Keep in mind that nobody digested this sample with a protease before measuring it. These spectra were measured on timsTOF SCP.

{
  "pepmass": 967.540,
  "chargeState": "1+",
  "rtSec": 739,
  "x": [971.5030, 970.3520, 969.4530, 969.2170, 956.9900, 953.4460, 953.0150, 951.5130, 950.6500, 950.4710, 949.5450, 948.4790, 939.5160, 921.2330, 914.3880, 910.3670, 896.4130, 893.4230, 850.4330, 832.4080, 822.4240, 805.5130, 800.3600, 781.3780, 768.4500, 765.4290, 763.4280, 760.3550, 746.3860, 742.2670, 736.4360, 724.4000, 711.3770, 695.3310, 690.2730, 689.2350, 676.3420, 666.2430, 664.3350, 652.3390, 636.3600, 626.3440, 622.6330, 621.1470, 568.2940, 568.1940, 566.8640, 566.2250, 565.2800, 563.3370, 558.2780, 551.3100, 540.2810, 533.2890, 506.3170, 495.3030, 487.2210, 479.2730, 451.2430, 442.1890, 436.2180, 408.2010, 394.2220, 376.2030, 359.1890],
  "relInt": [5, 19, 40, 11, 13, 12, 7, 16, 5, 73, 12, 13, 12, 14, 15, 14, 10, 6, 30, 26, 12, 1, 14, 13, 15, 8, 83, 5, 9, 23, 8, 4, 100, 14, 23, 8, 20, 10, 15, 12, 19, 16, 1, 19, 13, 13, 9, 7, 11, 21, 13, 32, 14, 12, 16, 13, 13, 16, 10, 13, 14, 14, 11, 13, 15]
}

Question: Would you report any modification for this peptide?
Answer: Negative.

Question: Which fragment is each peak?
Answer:
ion	m/z
y7	711.3770
b3 +KQH	394.2220
b4 +G	451.2430
b6 +VN	664.3350
b7 +V	763.4280
b8 +S	850.4330
y8-NH3	822.4240
b5-NH3	533.2890
b7-NH3	746.3860
a6	636.3600
parent-H2O	949.5450
parent-NH3	950.4710
HGVN internal	408.2010

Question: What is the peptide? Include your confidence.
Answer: KQHGVNVSV
Probability: 0.99

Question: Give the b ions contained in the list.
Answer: b3, b4, b6, b7 and b8.

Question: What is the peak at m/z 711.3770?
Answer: m/z 711.3770, ion y7, the last 7 residues (HGVNVSV), charge 1+.

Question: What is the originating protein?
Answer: Ubiquitin-associated protein 2-like (UBAP2L, Q14157), residues 939 to 947.